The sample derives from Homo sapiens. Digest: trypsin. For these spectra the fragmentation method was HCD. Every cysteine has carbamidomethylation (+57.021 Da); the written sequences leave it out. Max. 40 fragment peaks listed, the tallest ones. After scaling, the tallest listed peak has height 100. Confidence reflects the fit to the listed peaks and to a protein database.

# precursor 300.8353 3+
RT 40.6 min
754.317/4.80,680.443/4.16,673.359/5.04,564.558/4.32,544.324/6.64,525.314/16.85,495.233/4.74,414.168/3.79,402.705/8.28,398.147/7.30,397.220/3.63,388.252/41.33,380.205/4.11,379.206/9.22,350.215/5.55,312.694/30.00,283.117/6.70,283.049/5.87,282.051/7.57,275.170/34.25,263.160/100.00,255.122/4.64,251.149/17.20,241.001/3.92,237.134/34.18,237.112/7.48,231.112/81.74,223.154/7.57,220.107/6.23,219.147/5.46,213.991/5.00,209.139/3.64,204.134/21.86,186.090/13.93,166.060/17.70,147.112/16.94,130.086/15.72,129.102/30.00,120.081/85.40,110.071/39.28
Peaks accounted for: 263.16 y5^2 | 120.08 F immonium | 388.25 y4 | 110.07 H immonium | 275.17 y3 | 237.13 int(VH) | 129.10 y1-18 | 312.69 y6^2 | 204.13 y2 | 251.15 int(HL) | 147.11 y1 | 525.31 y5 | 130.09 y1-17 | 379.21 int(HLAG) | 223.15 int(HL-28) | 350.22 int(VHL) | 495.23 b4-18 | 209.14 int(VH-28)
Top hit: EFVHLAGK
Match probability: 99%
PTMs: none; Calculated monoisotopic mass: 899.4865 Da; Precursor error: -2.7 ppm; Share of listed intensity explained: 70%; Cleavages seen: 6 of 7; Protein match: Glucocorticoid modulatory element-binding protein 2 (GMEB2, Q9UKD1); Location: 129-136; Species: Homo sapiens; Precursor neutral mass: 899.484 Da